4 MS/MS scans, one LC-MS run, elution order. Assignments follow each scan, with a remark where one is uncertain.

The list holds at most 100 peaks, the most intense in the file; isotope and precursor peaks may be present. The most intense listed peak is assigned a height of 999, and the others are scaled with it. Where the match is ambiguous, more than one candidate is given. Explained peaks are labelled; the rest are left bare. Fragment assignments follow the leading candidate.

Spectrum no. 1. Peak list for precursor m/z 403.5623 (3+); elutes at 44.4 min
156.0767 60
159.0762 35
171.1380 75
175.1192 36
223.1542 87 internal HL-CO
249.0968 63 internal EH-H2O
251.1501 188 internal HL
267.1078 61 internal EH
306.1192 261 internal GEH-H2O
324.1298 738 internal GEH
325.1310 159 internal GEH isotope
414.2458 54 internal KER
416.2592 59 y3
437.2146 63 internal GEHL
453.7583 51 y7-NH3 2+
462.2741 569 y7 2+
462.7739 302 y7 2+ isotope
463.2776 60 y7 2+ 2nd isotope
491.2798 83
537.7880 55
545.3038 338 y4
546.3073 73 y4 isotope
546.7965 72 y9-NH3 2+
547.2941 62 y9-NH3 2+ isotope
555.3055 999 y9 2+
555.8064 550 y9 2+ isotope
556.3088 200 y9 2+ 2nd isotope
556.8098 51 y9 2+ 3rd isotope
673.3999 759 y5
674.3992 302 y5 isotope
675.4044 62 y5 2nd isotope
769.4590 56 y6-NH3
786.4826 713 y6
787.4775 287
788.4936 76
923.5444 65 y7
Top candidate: VGEHLKERLQ (confidence 99%)
Formula: C52H89N17O16; Precursor error: -1.9 ppm; Neutral mass: 1207.665 Da; Stretches of unproven order: G2-E3, R8-Q10

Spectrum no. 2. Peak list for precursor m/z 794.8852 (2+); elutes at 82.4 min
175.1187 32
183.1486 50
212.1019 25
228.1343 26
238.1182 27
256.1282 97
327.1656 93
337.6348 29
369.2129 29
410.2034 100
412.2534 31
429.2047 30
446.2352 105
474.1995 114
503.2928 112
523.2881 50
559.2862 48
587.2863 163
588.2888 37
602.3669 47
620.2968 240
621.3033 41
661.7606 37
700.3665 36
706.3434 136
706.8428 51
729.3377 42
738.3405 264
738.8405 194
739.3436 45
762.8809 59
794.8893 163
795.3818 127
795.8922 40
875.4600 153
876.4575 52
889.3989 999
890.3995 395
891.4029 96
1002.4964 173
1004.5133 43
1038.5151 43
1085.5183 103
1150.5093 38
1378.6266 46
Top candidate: unknown
Neutral mass: 1587.756 Da

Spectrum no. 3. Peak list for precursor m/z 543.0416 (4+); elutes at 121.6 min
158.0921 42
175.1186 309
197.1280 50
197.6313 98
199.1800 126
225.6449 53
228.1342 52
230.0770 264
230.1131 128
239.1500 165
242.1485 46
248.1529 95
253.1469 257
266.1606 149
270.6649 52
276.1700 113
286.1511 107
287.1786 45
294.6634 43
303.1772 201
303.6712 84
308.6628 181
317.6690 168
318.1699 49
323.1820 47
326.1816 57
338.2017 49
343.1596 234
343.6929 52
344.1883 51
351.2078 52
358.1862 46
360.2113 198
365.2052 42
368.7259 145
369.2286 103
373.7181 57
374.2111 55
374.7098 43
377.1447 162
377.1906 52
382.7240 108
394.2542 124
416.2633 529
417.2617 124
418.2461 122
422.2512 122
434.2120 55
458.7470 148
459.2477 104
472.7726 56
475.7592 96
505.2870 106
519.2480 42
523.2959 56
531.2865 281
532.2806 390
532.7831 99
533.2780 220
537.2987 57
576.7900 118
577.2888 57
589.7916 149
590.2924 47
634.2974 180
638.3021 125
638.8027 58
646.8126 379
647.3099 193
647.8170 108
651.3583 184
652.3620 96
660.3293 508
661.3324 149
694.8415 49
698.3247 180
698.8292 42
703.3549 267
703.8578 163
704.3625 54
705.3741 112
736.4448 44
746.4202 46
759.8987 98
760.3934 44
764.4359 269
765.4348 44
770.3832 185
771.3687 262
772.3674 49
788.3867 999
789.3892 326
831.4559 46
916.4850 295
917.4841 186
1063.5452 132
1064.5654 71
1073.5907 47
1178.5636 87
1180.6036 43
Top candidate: none found
Neutral mass: 2168.137 Da

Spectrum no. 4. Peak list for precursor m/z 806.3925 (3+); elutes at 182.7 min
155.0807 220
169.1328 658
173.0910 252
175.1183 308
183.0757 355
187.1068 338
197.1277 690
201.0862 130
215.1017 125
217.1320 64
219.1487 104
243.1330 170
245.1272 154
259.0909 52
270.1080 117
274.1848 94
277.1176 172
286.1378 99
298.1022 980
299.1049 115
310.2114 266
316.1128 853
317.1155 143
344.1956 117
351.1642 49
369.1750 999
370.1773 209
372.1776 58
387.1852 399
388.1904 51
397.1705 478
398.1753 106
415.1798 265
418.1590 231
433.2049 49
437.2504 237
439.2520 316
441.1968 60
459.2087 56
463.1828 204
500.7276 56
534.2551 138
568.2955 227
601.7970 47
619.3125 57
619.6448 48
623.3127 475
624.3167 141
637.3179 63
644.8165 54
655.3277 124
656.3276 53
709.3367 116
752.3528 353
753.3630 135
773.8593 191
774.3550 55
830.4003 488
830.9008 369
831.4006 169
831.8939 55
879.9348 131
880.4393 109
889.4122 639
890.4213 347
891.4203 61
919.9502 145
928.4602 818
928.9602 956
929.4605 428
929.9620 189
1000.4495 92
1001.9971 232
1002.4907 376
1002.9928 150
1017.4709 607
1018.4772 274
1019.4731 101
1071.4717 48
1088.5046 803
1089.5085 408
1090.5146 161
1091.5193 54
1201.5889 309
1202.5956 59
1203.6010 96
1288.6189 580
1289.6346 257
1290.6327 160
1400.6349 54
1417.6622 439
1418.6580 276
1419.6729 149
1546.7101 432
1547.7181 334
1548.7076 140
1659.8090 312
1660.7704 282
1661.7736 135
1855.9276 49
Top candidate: none found
Neutral mass: 2416.156 Da

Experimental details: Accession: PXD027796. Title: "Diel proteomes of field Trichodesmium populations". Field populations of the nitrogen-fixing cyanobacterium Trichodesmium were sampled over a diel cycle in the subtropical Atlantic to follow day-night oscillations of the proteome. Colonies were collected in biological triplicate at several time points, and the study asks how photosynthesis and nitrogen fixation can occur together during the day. Experimental condition: organism: Trichodesmium; material: colonies of mixed morphology; setting: open ocean surface, subtropical Atlantic; extract: SDS protein extract, tryptic digest. Enzyme used for proteolysis: trypsin. Acquisition instrument: Q Exactive HF.